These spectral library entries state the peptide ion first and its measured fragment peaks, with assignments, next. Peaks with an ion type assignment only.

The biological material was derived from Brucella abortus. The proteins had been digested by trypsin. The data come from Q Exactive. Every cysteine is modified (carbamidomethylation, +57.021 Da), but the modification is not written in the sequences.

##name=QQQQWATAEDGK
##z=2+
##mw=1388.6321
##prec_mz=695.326
| # | m/z (Th) | Rel. Int. % | ion |
| :--- | :--- | :--- | :--- |
| 1 | 147.113 | 13 | y1 |
| 2 | 204.135 | 70 | y2 |
| 3 | 239.114 | 40 | b2-H2O |
| 4 | 240.098 | 80 | b2-NH3 |
| 5 | 257.126 | 50 | b2 |
| 6 | 319.163 | 53 | y3 |
| 7 | 367.173 | 8 | b3-H2O |
| 8 | 368.157 | 53 | b3-NH3 |
| 9 | 385.184 | 20 | b3 |
| 10 | 430.196 | 18 | y4-H2O |
| 11 | 448.203 | 32 | y4 |
| 12 | 495.233 | 16 | b4-H2O |
| 13 | 496.217 | 26 | b4-NH3 |
| 14 | 519.243 | 50 | y5 |
| 15 | 620.292 | 71 | y6 |
| 16 | 673.317 | 7 | y7-H2O |
| 17 | 681.311 | 13 | b5-H2O |
| 18 | 682.296 | 23 | b5-NH3 |
| 19 | 686.318 | 73 | precursor-H2O++ |
| 20 | 691.327 | 100 | y7 |
| 21 | 752.346 | 16 | b6-H2O |
| 22 | 877.408 | 83 | y8 |
| 23 | 924.438 | 7 | b8-H2O |
| 24 | 987.460 | 7 | y9-H2O |
| 25 | 988.442 | 28 | y9-NH3 |
| 26 | 1005.472 | 23 | y9 |
| 27 | 1115.514 | 6 | y10-H2O |
| 28 | 1116.496 | 19 | y10-NH3 |
| 29 | 1133.523 | 20 | y10 |
END
Certainty: 99%